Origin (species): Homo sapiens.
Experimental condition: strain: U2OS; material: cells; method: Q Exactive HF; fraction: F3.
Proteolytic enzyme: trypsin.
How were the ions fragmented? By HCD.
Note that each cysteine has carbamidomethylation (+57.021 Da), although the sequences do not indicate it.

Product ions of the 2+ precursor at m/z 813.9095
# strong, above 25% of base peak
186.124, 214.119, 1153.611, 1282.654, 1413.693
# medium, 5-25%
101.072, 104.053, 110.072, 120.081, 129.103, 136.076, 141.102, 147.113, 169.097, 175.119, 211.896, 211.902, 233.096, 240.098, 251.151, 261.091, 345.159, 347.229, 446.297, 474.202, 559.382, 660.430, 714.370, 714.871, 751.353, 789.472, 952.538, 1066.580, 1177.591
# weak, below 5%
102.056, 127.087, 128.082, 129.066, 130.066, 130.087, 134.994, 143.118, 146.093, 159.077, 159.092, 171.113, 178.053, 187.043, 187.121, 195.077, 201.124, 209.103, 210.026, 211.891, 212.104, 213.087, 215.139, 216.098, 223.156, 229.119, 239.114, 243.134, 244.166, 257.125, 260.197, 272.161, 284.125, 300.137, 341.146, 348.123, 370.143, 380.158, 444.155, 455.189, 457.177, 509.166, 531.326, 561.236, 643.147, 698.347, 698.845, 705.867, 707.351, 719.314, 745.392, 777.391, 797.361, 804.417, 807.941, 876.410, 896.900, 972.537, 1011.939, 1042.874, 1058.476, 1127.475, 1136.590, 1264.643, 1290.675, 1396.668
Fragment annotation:
ion	m/z
a2	186.124
b2	214.119
y12	1413.693
y10	1153.611
y11	1282.654
y3	347.229
y7	789.472
y8	952.538
b3	345.159
internal ME	261.091
y9	1066.580
M immonium	104.053
y1	147.113
y4	446.297
y5	559.382
y6	660.430
Y immonium	136.076
y1-H2O	129.103
b4	474.202
internal ME-CO	233.096
y12-NH3^2	698.845
y11-H2O	1264.643
E immonium	102.056
y2	260.197
y12-H2O^2	698.347
y1-NH3	130.087
y12-NH3	1396.668
internal TL	215.139
y12^2	707.351
b4-NH3	457.177
internal SL	201.124
internal MES	348.123
y10-NH3	1136.590
b5	561.236
Sequence: NVMESNYETLVSLK (99%)
Formula: C70H115N17O25S; Calculated monoisotopic mass: 1625.7971 Da; Error: +4.5 ppm; Matched intensity: 69%; Bonds covered: 12 of 13; From protein: Zinc finger protein 212 (ZNF212, Q9UDV6)